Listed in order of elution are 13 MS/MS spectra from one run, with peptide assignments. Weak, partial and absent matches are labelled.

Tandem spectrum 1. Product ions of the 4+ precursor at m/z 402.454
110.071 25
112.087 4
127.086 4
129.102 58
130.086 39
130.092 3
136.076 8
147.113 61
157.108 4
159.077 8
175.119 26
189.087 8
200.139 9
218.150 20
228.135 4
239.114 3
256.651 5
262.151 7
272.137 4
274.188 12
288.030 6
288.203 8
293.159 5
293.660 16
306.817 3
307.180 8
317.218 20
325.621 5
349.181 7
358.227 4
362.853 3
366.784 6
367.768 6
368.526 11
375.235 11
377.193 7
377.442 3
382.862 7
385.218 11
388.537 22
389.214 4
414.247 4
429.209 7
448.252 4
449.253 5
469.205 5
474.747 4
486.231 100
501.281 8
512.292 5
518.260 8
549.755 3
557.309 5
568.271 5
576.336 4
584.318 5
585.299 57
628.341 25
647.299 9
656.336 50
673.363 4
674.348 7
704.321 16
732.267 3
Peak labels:
* 175.119 = y1
* 262.151 = y2
* 375.235 = y3
* 512.292 = y4
* 256.651 = y4++
* 429.209 = y7++
* 377.193 = y13++++
* 239.114 = b2
* 157.108 = y1-H2O
* 110.071 = Imm-H
* 112.087 = Imm-R-NH3
* 377.442 = y13++++ 13C
Candidate peptides:
#1 THKPANTSEEHLSR - fair, 80%
Neutral mass: 1605.787 Da

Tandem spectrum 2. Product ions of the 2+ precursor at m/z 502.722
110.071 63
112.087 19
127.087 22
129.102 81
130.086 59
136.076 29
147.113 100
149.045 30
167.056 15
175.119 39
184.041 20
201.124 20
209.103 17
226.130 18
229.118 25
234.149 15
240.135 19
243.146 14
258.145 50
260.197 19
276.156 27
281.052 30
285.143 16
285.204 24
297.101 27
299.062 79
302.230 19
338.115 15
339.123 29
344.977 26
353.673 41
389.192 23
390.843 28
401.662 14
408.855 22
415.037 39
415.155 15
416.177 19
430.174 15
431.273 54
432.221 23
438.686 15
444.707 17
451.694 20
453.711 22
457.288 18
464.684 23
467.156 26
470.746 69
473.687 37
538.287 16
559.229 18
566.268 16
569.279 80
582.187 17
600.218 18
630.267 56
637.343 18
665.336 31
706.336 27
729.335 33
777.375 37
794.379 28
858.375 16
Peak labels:
* 147.113 = y1
* 260.197 = y2
* 538.287 = y4
* 285.204 = b2
* 467.156 = b3
* 582.187 = b4
* 129.102 = y1-H2O
* 130.086 = y1-NH3
* 112.087 = Imm-R-NH3
* 136.076 = Imm-Y
Candidate peptides:
#1 KREDYIK, carrying an iron(III) ion in place of three protons (+52.911 Da) at an undetermined site - good, 90%
Neutral mass: 1003.429 Da

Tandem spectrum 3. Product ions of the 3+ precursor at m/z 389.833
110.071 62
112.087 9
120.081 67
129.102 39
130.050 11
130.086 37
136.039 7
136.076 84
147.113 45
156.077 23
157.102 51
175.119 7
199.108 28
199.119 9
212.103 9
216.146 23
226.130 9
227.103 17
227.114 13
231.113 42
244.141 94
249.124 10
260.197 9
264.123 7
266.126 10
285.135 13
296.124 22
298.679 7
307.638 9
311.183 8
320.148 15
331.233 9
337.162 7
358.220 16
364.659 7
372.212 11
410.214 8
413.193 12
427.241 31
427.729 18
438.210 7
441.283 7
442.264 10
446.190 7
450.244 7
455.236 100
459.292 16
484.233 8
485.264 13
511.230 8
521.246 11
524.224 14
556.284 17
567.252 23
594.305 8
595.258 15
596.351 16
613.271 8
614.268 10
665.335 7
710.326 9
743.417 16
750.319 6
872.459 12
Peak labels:
* 156.077 = y1
* 227.114 = y2
* 264.123 = y4++
* 614.268 = y5
* 307.638 = y5++
* 364.659 = y6++
* 446.190 = y7++
* 249.124 = a2
* 110.071 = Imm-H
* 120.081 = Imm-F
* 136.076 = Imm-Y
Candidate peptides:
#1 EFYNSHYAH - good, 85%
Calculated mass: 1166.4781 Da | Bonds covered: 6 of 8 | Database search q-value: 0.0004 | Neutral mass: 1166.477 Da

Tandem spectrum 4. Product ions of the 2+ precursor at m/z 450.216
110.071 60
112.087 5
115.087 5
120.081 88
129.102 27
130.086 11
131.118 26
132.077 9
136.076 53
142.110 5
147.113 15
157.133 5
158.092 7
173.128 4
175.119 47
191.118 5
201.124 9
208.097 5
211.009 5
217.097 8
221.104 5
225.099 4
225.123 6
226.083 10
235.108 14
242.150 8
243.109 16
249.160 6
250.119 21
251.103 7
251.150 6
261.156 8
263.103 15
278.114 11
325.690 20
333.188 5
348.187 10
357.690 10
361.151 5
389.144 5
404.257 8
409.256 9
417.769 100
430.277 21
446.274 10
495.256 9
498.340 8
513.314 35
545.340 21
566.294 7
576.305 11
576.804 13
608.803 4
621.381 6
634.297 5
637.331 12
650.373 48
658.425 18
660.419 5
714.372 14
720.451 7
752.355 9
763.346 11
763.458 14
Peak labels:
* 147.113 = y1
* 261.156 = y2
* 348.187 = y3
* 495.256 = y4
* 566.294 = y5
* 637.331 = y6
* 752.355 = y7
* 263.103 = b2
* 129.102 = y1-H2O
* 130.086 = y1-NH3
* 235.108 = a2
* 120.081 = Imm-F
Candidate peptides:
#1 FDAAFSNK - firm, 99%
Calculated mass: 898.4185 Da | Bonds covered: 7 of 7 | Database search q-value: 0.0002 | Neutral mass: 898.417 Da

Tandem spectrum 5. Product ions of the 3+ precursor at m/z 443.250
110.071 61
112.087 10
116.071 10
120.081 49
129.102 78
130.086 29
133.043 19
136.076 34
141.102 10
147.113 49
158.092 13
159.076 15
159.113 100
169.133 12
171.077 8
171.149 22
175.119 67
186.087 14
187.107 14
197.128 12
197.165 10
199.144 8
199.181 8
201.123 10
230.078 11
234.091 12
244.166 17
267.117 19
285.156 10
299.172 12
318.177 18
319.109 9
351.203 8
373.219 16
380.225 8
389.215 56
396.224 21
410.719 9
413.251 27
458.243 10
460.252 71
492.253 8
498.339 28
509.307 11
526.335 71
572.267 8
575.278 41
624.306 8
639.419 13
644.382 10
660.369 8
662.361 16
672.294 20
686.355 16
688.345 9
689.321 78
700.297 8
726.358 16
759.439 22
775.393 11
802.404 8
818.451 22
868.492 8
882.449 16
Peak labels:
* 175.119 = y1
* 318.177 = y2
* 389.215 = y3
* 460.252 = y4
* 575.278 = y5
* 689.321 = y6
* 802.404 = y7
* 413.251 = b4
* 526.335 = b5
* 639.419 = b6
* 868.492 = b8
* 158.092 = y1-NH3
* 672.294 = y6-NH3
* 396.224 = b4-NH3
* 509.307 = b5-NH3
* 498.339 = a5
* 285.156 = int VGQ
* 299.172 = int GQI
* 112.087 = Imm-R-NH3
Candidate peptides:
#1 KVGQILNDAAE[+14.0157]R - good, 90%
Calculated mass: 1326.7256 Da | Bonds covered: 8 of 11 | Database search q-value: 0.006 | Neutral mass: 1326.728 Da

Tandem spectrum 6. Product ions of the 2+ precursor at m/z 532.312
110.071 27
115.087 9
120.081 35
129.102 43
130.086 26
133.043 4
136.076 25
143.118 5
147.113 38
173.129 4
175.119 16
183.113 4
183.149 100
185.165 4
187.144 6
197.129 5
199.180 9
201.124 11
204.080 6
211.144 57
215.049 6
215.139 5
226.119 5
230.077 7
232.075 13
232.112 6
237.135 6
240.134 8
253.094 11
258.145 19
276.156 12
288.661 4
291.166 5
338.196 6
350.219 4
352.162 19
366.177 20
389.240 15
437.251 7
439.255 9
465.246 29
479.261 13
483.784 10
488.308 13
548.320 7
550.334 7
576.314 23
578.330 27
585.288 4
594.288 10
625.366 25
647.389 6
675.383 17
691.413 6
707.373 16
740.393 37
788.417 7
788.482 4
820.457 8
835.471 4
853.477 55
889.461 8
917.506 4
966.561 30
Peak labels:
* 147.113 = y1
* 276.156 = y2
* 389.240 = y3
* 488.308 = y4
* 625.366 = y5
* 740.393 = y6
* 853.477 = y7
* 966.561 = y8
* 483.784 = y8++
* 211.144 = b2
* 439.255 = b4
* 576.314 = b5
* 288.661 = b5++
* 675.383 = b6
* 338.196 = b6++
* 917.506 = b8
* 129.102 = y1-H2O
* 130.086 = y1-NH3
* 258.145 = y2-H2O
* 835.471 = y7-H2O
* 183.149 = a2
* 548.320 = a5
* 647.389 = a6
* 237.135 = int HV
* 253.094 = int DH
* 350.219 = int HVL
* 352.162 = int DHV
* 366.177 = int IDH
* 465.246 = int IDHV
* 479.261 = int LIDH
* 110.071 = Imm-H
Candidate peptides:
#1 PLIDHVLEK - firm, 99%
Calculated mass: 1062.6073 Da | Bonds covered: 8 of 8 | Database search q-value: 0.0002 | Neutral mass: 1062.609 Da

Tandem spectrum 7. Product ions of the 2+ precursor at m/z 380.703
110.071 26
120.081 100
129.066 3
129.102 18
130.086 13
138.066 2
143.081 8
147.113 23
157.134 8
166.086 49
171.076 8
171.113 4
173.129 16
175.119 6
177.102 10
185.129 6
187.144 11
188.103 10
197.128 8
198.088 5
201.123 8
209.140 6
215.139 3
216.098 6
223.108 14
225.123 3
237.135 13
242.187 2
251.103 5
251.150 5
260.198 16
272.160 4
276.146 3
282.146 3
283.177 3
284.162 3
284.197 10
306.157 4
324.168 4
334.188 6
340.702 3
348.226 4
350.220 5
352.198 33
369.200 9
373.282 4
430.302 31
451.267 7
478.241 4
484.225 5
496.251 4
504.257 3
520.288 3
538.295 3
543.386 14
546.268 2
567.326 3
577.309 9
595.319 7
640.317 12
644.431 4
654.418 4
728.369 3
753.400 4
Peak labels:
* 166.086 = y1
* 223.108 = y2
* 546.268 = y5
* 215.139 = b2
* 352.198 = b3
* 451.267 = b4
* 538.295 = b5
* 595.319 = b6
* 197.128 = b2-H2O
* 334.188 = b3-H2O
* 520.288 = b5-H2O
* 577.309 = b6-H2O
* 187.144 = a2
* 567.326 = a6
* 209.140 = int HV-CO
* 237.135 = int HV
* 251.150 = int LH
* 306.157 = int HVS-H2O
* 324.168 = int HVS
* 350.220 = int LHV
* 110.071 = Imm-H
* 120.081 = Imm-F
Candidate peptides:
#1 TLHVSGF - good, 95%
Calculated mass: 759.3915 Da | Bonds covered: 5 of 6 | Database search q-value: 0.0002 | Neutral mass: 759.391 Da

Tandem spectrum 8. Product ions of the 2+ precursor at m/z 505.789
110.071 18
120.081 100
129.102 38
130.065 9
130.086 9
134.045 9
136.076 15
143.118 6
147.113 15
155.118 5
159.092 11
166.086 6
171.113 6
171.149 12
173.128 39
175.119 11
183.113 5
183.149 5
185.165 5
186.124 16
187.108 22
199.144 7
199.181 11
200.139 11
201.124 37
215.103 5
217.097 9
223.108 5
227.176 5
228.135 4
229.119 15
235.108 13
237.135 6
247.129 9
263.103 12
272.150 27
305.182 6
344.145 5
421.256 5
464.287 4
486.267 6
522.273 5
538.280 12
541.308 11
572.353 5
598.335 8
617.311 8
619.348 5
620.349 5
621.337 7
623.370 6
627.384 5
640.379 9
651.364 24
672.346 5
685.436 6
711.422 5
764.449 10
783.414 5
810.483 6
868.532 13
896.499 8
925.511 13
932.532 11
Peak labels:
* 134.045 = y1
* 247.129 = y2
* 538.280 = b5
* 651.364 = b6
* 764.449 = b7
* 229.119 = y2-H2O
* 623.370 = a6
* 110.071 = Imm-H
Candidate peptides:
#1 VMIHGLILD - tentative, 60%
Neutral mass: 1009.563 Da

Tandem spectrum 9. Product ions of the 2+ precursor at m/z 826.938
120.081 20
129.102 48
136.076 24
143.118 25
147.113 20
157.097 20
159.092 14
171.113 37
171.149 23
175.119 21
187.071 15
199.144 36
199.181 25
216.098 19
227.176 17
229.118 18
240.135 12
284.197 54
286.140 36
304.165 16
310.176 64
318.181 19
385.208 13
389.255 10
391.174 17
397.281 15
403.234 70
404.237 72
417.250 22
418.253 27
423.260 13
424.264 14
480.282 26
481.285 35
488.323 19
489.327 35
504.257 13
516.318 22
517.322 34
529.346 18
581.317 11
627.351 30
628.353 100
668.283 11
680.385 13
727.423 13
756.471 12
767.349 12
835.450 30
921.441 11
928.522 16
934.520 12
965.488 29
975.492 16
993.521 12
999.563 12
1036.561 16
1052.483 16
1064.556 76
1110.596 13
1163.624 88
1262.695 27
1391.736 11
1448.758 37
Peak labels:
* 171.113 = b2
* 284.197 = b3
* 397.281 = b4
* 965.488 = b10
* 1064.556 = b11
* 1163.624 = b12
* 1262.695 = b13
* 1391.736 = b14
* 1448.758 = b15
* 143.118 = a2
* 1036.561 = a11
* 286.140 = int VEG
* 385.208 = int VVEG
Candidate peptides:
#1 AVLLMAGDHGVVVEGVS - firm, 99%
Calculated mass: 1651.8603 Da | Bonds covered: 9 of 16 | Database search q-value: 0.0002 | Neutral mass: 1651.861 Da

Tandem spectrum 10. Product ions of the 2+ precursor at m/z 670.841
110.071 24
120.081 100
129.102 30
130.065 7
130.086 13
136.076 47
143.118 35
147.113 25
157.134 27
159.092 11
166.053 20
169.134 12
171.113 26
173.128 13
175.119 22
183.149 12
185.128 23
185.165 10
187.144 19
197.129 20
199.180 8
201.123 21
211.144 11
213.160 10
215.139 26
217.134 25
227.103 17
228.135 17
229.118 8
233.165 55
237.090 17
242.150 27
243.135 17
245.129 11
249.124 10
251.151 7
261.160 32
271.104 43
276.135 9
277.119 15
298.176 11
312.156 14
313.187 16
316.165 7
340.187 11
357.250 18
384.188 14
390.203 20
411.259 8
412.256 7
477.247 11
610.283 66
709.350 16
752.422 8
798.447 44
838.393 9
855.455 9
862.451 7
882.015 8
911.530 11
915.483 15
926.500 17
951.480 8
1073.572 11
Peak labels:
* 271.104 = y2
* 384.188 = y3
* 610.283 = y5
* 709.350 = y6
* 838.393 = y7
* 951.480 = y8
* 261.160 = b2
* 390.203 = b3
* 233.165 = a2
* 340.187 = int PEI
* 477.247 = int PEIH
* 110.071 = Imm-H
* 120.081 = Imm-F
Candidate peptides:
#1 LFELEVPEIHD - firm, 99%
Calculated mass: 1339.6660 Da | Bonds covered: 7 of 10 | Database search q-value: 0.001 | Neutral mass: 1339.667 Da

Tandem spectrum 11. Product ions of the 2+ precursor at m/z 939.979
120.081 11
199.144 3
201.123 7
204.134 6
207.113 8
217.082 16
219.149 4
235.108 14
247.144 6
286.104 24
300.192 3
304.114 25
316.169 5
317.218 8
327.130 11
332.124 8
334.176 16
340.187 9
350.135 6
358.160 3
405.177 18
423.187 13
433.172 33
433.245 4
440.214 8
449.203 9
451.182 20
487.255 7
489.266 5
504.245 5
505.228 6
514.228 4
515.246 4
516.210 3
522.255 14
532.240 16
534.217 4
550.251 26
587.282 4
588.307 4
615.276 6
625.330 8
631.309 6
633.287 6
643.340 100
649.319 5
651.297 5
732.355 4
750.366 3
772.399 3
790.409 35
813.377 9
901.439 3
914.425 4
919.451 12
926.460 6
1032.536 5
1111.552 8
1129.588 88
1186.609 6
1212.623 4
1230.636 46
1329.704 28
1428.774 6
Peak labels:
* 204.134 = y2
* 317.218 = y3
* 489.266 = y5
* 643.340 = y7
* 790.409 = y8
* 919.451 = y9
* 1032.536 = y10
* 1129.588 = y11
* 1230.636 = y12
* 1329.704 = y13
* 1428.774 = y14
* 217.082 = b2
* 304.114 = b3
* 451.182 = b4
* 550.251 = b5
* 649.319 = b6
* 750.366 = b7
* 300.192 = y3-NH3
* 625.330 = y7-H2O
* 772.399 = y8-H2O
* 901.439 = y9-H2O
* 1212.623 = y12-H2O
* 286.104 = b3-H2O
* 433.172 = b4-H2O
* 532.240 = b5-H2O
* 631.309 = b6-H2O
* 732.355 = b7-H2O
* 423.187 = a4
* 522.255 = a5
* 199.144 = int VV
* 201.123 = int VT
* 207.113 = int SF-CO
* 219.149 = int FV-CO
* 235.108 = int SF
* 247.144 = int FV
* 327.130 = int PGGD
* 332.124 = int DSF-H2O
* 334.176 = int SFV
* 340.187 = int PLE
* 350.135 = int DSF
* 433.245 = int SFVV
* 440.214 = int PGGDI
* 449.203 = int DSFV
* 487.255 = int PLEF
* 120.081 = Imm-F
Candidate peptides:
#1 TDSFVVTPLEFPGGDIGK - firm, 99%
Calculated mass: 1877.9411 Da | Bonds covered: 13 of 17 | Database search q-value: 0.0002 | Neutral mass: 1877.943 Da

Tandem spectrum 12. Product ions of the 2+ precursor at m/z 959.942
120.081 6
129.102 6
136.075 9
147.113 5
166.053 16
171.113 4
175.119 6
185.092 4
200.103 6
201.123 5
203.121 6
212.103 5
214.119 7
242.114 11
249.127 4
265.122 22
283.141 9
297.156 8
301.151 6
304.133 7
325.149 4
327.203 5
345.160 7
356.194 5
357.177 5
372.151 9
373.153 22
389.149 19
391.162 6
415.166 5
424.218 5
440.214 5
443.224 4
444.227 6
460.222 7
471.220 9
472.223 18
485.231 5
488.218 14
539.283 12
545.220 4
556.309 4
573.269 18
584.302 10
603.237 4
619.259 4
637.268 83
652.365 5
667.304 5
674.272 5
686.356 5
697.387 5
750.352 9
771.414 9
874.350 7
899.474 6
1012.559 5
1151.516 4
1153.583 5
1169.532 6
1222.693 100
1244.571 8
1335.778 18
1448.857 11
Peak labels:
* 166.053 = y1
* 265.122 = y2
* 637.268 = y6
* 750.352 = y7
* 200.103 = b2
* 301.151 = b3
* 1169.532 = b10
* 201.123 = y2-CH4SO
* 573.269 = y6-CH4SO
* 619.259 = y6-H2O
* 686.356 = y7-CH4SO
* 283.141 = b3-H2O
* 415.166 = b4-NH3
* 1151.516 = b10-H2O
* 242.114 = int PSG
* 304.133 = int TMA
* 357.177 = int DQL
* 373.153 = int PSGM
* 391.162 = int FDQ
* 472.223 = int PSGMV
* 120.081 = Imm-F
* 136.075 = Imm-Y
Candidate peptides:
#1 AQTMAYFDQLIPSGMVM[+15.9949] - good, 90%
Calculated mass: 1917.8675 Da | Bonds covered: 6 of 16 | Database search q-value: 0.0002 | Neutral mass: 1917.869 Da

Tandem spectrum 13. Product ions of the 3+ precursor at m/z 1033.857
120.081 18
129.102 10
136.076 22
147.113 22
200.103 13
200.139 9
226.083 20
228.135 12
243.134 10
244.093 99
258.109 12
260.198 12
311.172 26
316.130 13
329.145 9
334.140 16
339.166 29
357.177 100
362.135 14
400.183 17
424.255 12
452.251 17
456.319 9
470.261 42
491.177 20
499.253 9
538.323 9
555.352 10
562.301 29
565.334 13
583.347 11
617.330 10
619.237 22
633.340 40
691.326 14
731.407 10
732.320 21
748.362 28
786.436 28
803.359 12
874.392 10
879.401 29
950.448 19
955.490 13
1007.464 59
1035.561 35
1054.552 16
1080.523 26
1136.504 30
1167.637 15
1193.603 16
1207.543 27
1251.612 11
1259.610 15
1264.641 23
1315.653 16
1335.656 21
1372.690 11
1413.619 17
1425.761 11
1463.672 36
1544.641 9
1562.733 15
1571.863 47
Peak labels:
* 147.113 = y1
* 260.198 = y2
* 562.301 = y5
* 633.340 = y6
* 748.362 = y7
* 879.401 = y8
* 950.448 = y9
* 1007.464 = y10
* 1136.504 = y11
* 1207.543 = y12
* 1463.672 = y16
* 1562.733 = y17
* 1315.653 = y26++
* 244.093 = b2
* 357.177 = b3
* 470.261 = b4
* 583.347 = b5
* 129.102 = y1-H2O
* 226.083 = b2-H2O
* 339.166 = b3-H2O
* 452.251 = b4-H2O
* 565.334 = b5-H2O
* 555.352 = a5
* 200.103 = int AGA
* 200.139 = int NI-CO
* 228.135 = int NI
* 243.134 = int EL
* 258.109 = int AEG
* 329.145 = int GAAE
* 120.081 = Imm-F
Candidate peptides:
#1 ENIILFIDELHTVVGAGAAEGAMDAGNMLK - firm, 99%
Calculated mass: 3098.5417 Da | Bonds covered: 16 of 29 | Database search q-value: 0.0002 | Neutral mass: 3098.549 Da

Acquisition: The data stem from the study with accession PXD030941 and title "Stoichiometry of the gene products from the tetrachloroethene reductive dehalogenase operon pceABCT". Sample from Dehalobacter restrictus. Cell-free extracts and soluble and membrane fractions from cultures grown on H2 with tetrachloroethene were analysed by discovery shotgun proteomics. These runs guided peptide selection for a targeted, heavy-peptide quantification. Sonication lysis, ultracentrifugation into soluble and membrane fractions, RapiGest, reduction/alkylation, Trypsin/LysC digestion, C18 stage tip; nanoLC C18 150 min gradient on Orbitrap Exploris 480, DDA top10 HCD. Digestion: trypsin. Instrument: Orbitrap Exploris 480 (fragmentation by HCD).